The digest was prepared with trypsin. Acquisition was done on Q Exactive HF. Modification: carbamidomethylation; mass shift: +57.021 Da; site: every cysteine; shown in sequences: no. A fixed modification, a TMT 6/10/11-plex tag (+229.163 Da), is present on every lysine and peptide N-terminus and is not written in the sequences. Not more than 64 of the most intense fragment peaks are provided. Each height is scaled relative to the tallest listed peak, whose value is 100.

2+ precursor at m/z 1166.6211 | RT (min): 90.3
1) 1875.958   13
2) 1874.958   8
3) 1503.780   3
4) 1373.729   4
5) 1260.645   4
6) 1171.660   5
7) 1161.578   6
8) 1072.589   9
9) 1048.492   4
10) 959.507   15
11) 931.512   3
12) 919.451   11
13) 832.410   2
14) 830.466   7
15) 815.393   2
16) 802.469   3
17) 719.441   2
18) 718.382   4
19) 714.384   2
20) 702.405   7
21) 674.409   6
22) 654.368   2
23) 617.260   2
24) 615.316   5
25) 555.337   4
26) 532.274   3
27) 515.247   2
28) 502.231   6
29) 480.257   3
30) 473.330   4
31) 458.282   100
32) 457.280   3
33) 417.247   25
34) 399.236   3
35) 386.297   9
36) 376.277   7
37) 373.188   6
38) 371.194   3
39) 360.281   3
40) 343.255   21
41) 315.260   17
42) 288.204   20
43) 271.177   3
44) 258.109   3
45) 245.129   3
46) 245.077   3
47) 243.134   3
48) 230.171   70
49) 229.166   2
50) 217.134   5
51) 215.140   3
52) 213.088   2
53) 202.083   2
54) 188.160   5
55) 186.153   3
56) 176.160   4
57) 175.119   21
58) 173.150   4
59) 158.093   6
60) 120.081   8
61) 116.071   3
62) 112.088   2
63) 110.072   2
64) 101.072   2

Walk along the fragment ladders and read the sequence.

The precursor, m/z 1166.6211 with charge state 2+, has neutral mass 2331.228 Da.

y-ion ladder, read starting at the C-terminus, from H2O plus a proton (19.018):
y1 175.119: +156.101 = R
y2 288.204: +113.085 = L/I
y3 417.247: +129.043 = E
y4 532.274: +115.027 = D
y6 718.382: +186.108 = a gap that could be S + V
y7 832.410: +114.028 = N
y8 919.451: +87.041 = S
y9 1048.492: +129.041 = E
y10 1161.578: +113.086 = L/I
y11 1260.645: +99.067 = V
y12 1373.729: +113.084 = L/I
y 1874.958: +501.229 = residues not identified by this step
Step from the last y ion to MH+: 457.28 = a gap that could be D + L/I, or E + V, after taking off the terminal +229.16

b series, reading in from the N-terminus, initial value a proton (1.007):
b1 343.255: +342.248 = L/I with the terminal +229.16
b2 458.282: +115.027 = D
b3 555.337: +97.055 = P
b4 702.405: +147.068 = F
b5 830.466: +128.061 = Q
b6 959.507: +129.041 = E
b7 1072.589: +113.082 = L/I
b8 1171.660: +99.071 = V

Reading, N- to C-terminus: LDPFQELVLESN<gap 186.108>DELR (unresolved stretches are given as masses). Leu and Ile weigh the same, so both are written L.

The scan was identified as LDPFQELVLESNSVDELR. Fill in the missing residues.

SV weighs 186.100, for the gap of 186.108.
The peptide's calculated mass is 2331.216 Da.

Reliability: high
Interpreted peaks: 458.28 b2, 230.17 whole tag, 417.25 y3, 175.12 y1, 343.26 b1, 288.20 y2, 315.26 a1, 959.51 b6, 1875.96 y16 13C, 919.45 y8, 1072.59 b7, 1874.96 y16, 120.08 immonium F, 702.41 b4, 830.47 b5, 502.23 internal-PFQE, 373.19 internal-PFQ, 158.09 y1-NH3, 1161.58 y10, 674.41 a4, 1171.66 b8, 217.13 internal-PF-CO, 615.32 internal-PFQEL, 1373.73 y12, 718.38 y6, 1260.65 y11, 555.34 b3, 1048.49 y9, 258.11 internal-QE, 532.27 y4, 931.51 a6, 271.18 y2-NH3, 243.13 internal-EL, 245.13 internal-PF, 215.14 internal-EL-CO, 802.47 a5, 245.08 internal-DE, 399.24 y3-H2O, 371.19 internal-QEL, 112.09 immonium R-NH3, 815.39 y7-NH3, 101.07 immonium Q, 213.09 internal-DP, 714.38 internal-PFQELV, 202.08 internal-SN, 515.25 y4-NH3, 832.41 y7